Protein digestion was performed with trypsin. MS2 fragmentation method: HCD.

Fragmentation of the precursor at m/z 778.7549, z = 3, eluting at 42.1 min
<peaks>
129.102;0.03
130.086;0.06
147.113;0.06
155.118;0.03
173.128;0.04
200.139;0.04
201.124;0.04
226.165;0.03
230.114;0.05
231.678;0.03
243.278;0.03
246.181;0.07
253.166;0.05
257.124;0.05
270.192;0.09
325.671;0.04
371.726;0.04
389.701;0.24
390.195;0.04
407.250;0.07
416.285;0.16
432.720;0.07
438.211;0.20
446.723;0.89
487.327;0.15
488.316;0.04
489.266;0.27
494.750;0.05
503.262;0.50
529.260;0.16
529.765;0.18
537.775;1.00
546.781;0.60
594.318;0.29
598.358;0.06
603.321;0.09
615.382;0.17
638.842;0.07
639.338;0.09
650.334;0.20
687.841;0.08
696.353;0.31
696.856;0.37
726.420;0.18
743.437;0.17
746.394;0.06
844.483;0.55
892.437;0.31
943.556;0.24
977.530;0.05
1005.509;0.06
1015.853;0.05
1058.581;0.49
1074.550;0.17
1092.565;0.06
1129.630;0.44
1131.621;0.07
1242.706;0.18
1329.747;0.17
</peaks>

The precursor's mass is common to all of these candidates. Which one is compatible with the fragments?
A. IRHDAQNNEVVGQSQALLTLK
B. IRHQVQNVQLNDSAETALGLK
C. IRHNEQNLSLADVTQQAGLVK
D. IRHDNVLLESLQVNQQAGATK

It's C: IRHNEQNLSLADVTQQAGLVK.

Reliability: 0.99
Fragment assignments: y1 at 147.113; y2 at 246.181; y4 at 416.285; y5 at 487.327; y6 at 615.382; y7 at 743.437; y8 at 844.483; y9 at 943.556; y10 at 1058.581; y11 at 1129.630; y12 at 1242.706; y13 at 1329.747; b2 at 270.192; b3 at 407.250; b5 at 650.334; b5++ at 325.671; b6++ at 389.701; b7 at 892.437; b7++ at 446.723; b8 at 1005.509; b8++ at 503.262; b9 at 1092.565; b9++ at 546.781; b10++ at 603.321; b11++ at 638.842; b12++ at 696.353; y1-H2O at 129.102; y1-NH3 at 130.086; y6-NH3 at 598.358; y7-NH3 at 726.420; b2-NH3 at 253.166; b7-NH3++ at 438.211; b8-NH3++ at 494.750; b9-H2O at 1074.550; b9-H2O++ at 537.775; b10-H2O++ at 594.318; b12-NH3++ at 687.841; a8 at 977.530; LS-CO internal at 173.128; LS internal at 201.124; TQ internal at 230.114; QQ internal at 257.124; b11++ M+1 at 639.338; b12++ M+1 at 696.856